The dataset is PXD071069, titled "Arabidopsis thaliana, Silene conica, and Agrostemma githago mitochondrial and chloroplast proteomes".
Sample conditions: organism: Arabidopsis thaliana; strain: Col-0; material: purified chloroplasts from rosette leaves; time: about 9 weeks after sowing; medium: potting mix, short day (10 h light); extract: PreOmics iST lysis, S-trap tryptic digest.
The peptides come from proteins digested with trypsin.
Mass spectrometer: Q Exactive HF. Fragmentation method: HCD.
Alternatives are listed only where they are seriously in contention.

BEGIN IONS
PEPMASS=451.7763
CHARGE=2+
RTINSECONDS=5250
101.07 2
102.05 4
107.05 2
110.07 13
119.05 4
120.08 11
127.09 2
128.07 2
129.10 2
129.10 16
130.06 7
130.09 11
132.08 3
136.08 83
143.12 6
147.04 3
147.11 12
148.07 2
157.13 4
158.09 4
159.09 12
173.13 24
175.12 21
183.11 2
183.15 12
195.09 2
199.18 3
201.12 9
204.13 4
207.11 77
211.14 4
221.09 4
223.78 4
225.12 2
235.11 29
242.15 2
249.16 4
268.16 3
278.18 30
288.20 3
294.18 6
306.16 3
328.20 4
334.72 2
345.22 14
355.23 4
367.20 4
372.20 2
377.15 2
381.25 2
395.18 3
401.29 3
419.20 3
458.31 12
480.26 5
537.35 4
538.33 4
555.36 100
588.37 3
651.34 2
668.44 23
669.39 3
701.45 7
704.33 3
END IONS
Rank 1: AYLPIGIR, 99%
PTMs: none; Formula: C43H71N11O10; Theoretical neutral mass: 901.5385 Da; Error: -0.5 ppm
Fragment matches: 136.08 = imm Y, 158.09 = y1-NH3, 175.12 = y1, 183.15 = internal LP-CO, 207.11 = a2, 211.14 = internal LP, 235.11 = b2, 268.16 = internal PIG, 278.18 = y5^2+, 288.20 = y2, 328.20 = y3-NH3, 334.72 = y6^2+, 345.22 = y3, 381.25 = internal LPIG, 458.31 = y4, 538.33 = y5-NH3, 555.36 = y5, 668.44 = y6